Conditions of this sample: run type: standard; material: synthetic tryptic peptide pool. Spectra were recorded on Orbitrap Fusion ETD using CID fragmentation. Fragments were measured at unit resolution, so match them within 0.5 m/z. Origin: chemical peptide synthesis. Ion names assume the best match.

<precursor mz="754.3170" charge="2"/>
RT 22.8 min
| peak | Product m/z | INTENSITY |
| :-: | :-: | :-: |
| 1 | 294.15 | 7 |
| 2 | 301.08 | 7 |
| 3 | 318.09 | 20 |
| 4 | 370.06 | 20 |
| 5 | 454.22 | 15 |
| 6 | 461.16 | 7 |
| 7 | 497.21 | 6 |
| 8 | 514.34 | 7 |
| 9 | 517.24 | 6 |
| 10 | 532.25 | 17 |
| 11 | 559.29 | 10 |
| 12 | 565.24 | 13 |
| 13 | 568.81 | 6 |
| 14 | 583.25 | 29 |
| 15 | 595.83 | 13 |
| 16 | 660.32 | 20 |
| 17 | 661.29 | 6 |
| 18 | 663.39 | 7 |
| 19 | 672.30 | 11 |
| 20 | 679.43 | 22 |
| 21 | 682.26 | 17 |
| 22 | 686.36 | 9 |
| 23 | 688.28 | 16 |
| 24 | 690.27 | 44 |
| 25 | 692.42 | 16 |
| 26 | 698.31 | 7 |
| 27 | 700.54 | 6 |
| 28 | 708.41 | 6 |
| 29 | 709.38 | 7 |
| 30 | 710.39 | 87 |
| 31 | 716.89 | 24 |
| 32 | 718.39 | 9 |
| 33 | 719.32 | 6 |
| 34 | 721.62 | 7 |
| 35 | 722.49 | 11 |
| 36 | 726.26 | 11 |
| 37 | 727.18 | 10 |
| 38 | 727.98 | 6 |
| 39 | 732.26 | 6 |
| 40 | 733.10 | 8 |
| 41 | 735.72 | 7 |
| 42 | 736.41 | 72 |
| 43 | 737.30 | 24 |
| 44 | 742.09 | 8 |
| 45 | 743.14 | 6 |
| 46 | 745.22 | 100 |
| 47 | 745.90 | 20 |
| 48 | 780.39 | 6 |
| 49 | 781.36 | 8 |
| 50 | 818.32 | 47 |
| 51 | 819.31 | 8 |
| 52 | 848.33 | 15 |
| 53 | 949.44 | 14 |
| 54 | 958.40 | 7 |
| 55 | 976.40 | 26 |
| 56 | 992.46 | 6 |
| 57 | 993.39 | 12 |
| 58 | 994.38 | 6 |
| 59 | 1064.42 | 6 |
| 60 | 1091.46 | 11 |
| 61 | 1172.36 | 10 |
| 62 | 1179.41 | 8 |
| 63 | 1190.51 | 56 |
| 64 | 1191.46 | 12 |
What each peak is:
mz,ion
745.22,parent-H2O++
1190.51,b11+
818.32,y9+
690.27,b6+
976.40,b9+
660.32,y7+
318.09,y4+
532.25,y6+
848.33,b8+
949.44,y10+
1191.46,b11+ M+1
672.30,b6-H2O+
1091.46,b10+
559.29,b5+
1179.41,y12+
819.31,y9+ M+1
958.40,b9-H2O+
1064.42,y11+
661.29,y7+ M+1
Shortlist:
  TVQDDMGTQDVGQGG	99%
Elemental formula: C58H94N18O27S
Calculated monoisotopic mass: 1506.6257 Da
Matched intensity: 41%
Bond coverage: 8 of 14
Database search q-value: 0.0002
Cleavage: one end was not made by the enzyme